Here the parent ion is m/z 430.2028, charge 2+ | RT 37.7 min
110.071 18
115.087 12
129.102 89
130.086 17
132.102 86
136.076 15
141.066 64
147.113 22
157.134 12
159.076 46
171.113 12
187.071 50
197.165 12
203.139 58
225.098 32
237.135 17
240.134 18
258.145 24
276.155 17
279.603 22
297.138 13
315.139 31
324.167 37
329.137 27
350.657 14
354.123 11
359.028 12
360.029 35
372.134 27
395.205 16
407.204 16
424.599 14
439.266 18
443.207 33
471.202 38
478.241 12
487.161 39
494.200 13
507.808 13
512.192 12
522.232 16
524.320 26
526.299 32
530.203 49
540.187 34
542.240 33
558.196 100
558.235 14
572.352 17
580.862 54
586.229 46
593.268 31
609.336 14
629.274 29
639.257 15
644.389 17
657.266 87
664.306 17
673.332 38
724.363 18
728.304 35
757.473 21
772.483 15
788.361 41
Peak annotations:
y1 132.102
y2 203.139
y4 439.266
y5 526.299
y6 673.332
y7 788.361
b2 187.071
b5 558.196
b5^2 279.603
b6 657.266
b6^2 329.137
b7 728.304
y6-64 609.336
y7-64 724.363
b5-64 494.200
b5-18 540.187
b6-64 593.268
b6-18 639.257
b7-64 664.306
a2 159.076
a5 530.203
a6 629.274
internal SHV 324.167
internal M(+15.99)SH-18 354.123
internal M(+15.99)SH 372.134
internal SHVA 395.205
internal M(+15.99)SHV 471.202
internal DM(+15.99)SH 487.161
immonium H 110.071
Peptide candidates:
- ADM(+15.99)SHVAL 99%
Chemical formula: C35H58N10O13S
Theoretical neutral mass: 858.3906 Da
Explained intensity: 56%
Bonds covered: 7 of 7
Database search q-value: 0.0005
Organism: Homo sapiens
Observed mass: 858.391 Da
Order not shown by the fragments: none

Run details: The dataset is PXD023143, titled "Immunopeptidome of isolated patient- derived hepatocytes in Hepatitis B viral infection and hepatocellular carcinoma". Sample origin: Homo sapiens. Sample details: extract: HLA-I bound peptides (immunoprecipitation). Digestion: none; peptides measured without protease treatment. Peptides were fragmented with HCD and the spectra were recorded on Orbitrap Fusion Lumos.